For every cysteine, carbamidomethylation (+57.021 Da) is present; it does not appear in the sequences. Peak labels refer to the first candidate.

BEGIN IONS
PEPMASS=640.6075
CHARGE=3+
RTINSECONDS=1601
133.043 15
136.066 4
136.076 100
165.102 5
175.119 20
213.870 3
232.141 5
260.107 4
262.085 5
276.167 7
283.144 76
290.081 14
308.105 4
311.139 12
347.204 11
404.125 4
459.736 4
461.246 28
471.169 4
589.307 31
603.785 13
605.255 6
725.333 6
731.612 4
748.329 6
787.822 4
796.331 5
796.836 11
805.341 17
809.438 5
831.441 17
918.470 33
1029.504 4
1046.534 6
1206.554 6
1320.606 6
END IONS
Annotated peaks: y1 +R = 175.119, y2 +T = 276.167, y3 +A = 347.204, y4 +N = 461.246, y5 +Q = 589.307, y6 +K[GG] = 831.441, y7 +S = 918.470, y7++ = 459.736, y8 +Q = 1046.534, y9 +C = 1206.554, y9++ = 603.785, y10 +N = 1320.606, y11++ +E = 725.333, y12++ +C = 805.341, b2 +YF = 311.139, b3 +C = 471.169, y3-H2O++ = 165.102, y8-NH3 = 1029.504, y12-H2O++ = 796.331, y12-NH3++ = 796.836, a2 = 283.144, int CE-CO = 262.085, int CE = 290.081, int FC = 308.105, int CEN = 404.125, C(cam) immonium = 133.043, Y immonium = 136.076
Top candidate: YFCENCQSK[GG]QNATR (99%)
Chemical formula: C77H118N26O28S2
Theoretical neutral mass: 1918.8050 Da
Mass error: -2.3 ppm
Share of listed intensity explained: 92%
Neutral mass: 1918.801 Da

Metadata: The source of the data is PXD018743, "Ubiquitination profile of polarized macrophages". Sample: Mus musculus. Enzyme: trypsin. Fragmentation by HCD; spectra measured on Q Exactive.